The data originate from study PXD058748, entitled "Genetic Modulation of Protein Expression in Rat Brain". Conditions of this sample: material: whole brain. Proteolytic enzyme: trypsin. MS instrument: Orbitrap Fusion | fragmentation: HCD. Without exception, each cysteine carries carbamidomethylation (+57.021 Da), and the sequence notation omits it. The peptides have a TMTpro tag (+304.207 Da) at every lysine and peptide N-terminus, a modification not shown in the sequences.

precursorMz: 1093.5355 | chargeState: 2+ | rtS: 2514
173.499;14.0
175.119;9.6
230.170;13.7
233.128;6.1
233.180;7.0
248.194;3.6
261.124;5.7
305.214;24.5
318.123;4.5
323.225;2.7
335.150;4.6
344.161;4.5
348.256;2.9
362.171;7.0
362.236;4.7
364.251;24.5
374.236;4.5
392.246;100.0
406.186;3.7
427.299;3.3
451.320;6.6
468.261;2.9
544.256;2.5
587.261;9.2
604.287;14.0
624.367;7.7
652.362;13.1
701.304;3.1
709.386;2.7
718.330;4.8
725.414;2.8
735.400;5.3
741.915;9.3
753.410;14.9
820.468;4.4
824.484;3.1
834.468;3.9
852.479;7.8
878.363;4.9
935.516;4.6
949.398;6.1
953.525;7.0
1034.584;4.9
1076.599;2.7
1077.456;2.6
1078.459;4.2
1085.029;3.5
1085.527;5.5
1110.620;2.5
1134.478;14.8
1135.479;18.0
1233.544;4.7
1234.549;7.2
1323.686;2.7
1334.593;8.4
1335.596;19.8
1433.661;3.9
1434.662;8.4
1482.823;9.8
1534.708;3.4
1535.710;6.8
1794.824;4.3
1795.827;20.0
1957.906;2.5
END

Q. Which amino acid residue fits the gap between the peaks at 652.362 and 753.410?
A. Taking the difference yields 101.048, in agreement with threonine (T), residue mass 101.048.

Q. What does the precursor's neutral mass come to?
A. Neutral mass: 2185.056 Da; formula: (m/z − 1.00728) × 2.

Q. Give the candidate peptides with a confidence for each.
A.
- SPYTVTVGQACNPTACR, confident

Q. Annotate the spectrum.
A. 175.119: y1 | 233.128: internal PY-28 | 261.124: internal PY | 305.214: tag ion | 318.123: y2-17 | 335.150: y2 | 344.161: internal PYT-18 | 362.171: internal PYT | 364.251: a1 | 392.246: b1 | 406.186: y3 | 587.261: y5-17 | 604.287: y5 | 624.367: a3 | 652.362: b3 | 701.304: y6-17 | 718.330: y6 | 725.414: a4 | 735.400: b4-18 | 753.410: b4 | 824.484: a5 | 834.468: b5-18 | 852.479: b5 | 878.363: y7 | 935.516: b6-18 | 949.398: y8 | 953.525: b6 | 1034.584: b7-18 | 1077.456: y9 | 1085.029: prec-17^2+ | 1085.527: prec-17^2+ isotope | 1134.478: y10 | 1135.479: y10 isotope | 1233.544: y11 | 1234.549: y11 isotope | 1334.593: y12 | 1433.661: y13 | 1534.708: y14 | 1794.824: y16

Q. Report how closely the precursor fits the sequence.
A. The error is -0.7 ppm relative to the theoretical m/z of 1093.5363.

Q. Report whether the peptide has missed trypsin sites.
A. None present.

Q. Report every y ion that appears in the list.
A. y1, y2, y3, y5, y6, y7, y8, y9, y10, y11, y12, y13, y14 and y16.

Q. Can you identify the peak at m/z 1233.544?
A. m/z 1233.544 represents y11, namely the last 11 residues (VGQACNPTACR), charge 1+.